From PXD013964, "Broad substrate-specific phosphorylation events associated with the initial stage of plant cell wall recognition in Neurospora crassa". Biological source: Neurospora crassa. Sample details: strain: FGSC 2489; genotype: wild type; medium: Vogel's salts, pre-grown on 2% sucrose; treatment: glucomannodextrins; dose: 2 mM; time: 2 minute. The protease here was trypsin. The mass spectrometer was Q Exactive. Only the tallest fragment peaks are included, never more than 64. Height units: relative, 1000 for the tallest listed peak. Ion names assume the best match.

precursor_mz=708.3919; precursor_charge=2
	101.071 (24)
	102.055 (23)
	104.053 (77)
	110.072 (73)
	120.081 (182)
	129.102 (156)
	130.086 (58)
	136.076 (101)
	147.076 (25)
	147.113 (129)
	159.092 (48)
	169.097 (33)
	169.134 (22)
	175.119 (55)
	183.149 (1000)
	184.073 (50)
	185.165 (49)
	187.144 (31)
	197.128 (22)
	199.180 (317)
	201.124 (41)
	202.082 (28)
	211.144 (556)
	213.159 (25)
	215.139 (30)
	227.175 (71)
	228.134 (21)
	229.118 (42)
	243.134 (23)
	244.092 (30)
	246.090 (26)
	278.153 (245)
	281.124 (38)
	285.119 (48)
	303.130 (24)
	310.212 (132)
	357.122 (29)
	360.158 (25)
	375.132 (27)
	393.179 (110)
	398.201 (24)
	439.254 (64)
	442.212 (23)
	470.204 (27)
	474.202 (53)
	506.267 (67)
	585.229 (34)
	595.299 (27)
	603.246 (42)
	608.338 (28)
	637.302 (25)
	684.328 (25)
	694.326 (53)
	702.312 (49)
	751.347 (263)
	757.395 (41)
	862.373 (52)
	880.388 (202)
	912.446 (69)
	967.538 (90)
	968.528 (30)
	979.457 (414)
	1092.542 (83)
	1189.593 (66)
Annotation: 147.113 [y1]; 278.153 [y2]; 393.179 [y3]; 506.267 [y4]; 637.302 [y5]; 694.326 [y6]; 751.347 [y7]; 880.388 [y8]; 979.457 [y9]; 1092.542 [y10]; 1189.593 [y11]; 595.299 [y11(2+)]; 227.175 [b2]; 129.102 [y1-H2O]; 130.086 [y1-NH3]; 862.373 [y8-H2O]; 199.180 [a2]; 244.092 [internal EGG]; 246.090 [internal GGM]; 310.212 [internal PIV]; 360.158 [internal MLD]; 375.132 [internal EGGM]; 439.254 [internal PIVE]; 102.055 [E immonium]; 104.053 [M immonium]
Shortlist:
- LIPIVEGGMLDMK: probable
Chemical formula: C63H110N14O18S2; Monoisotopic mass: 1414.7564 Da; Mass error: +9.1 ppm; Intensity explained: 47%; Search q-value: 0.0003; Measured neutral mass: 1414.769 Da; Stretches of unproven order: none